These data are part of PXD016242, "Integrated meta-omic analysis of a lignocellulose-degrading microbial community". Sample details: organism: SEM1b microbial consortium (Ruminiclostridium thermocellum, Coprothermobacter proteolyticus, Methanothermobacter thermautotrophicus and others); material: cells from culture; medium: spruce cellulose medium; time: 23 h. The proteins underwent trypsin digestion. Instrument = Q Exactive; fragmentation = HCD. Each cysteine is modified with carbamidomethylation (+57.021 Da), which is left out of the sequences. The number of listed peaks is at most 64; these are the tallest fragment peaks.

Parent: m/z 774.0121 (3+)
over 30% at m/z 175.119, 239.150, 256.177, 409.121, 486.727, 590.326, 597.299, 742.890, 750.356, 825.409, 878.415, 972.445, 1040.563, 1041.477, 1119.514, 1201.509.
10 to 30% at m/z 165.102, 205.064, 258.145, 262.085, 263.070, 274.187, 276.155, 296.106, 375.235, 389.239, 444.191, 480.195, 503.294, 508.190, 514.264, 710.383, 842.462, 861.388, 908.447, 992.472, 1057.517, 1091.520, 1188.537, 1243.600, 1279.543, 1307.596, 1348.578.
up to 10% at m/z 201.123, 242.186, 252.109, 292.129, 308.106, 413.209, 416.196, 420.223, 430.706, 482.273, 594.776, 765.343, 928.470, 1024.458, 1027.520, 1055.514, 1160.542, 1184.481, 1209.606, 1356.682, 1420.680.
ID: VRPEDIDM[+15.9949]FCYQCSQTVR (almost certain)
PTMs: oxidation on M8
Mass error: +2.7 ppm
Backbone bonds with an ion: 15 of 17
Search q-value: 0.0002
Taxon: Methanothermobacter thermautotrophicus
Neutral mass: 2319.014 Da
Residues whose order the peaks leave open: V1-R2, P3-E4
Annotated peaks: y6 (750.36), y8 (1041.48), y7 (878.42), b7 (825.41), b8 (972.45), y5 (590.33), b5 (597.30), y1 (175.12), b2-NH3 (239.15), y9 (1201.51), b9 (1119.51), b2 (256.18), b8^2 (486.73), y3 (375.24), y7-NH3 (861.39), b6 (710.38), a9 (1091.52), int. DM[+15.9949] (263.07), b10 (1279.54), y4 (503.29), y2 (274.19), y10 (1348.58), b8-CH4SO (908.45), y7-H2O^2 (430.71), int. YQ (292.13), y8-NH3 (1024.46), y9-NH3 (1184.48), b9-CH4SO (1055.51), b4 (482.27), b7^2 (413.21), int. FC (308.11), int. TV (201.12)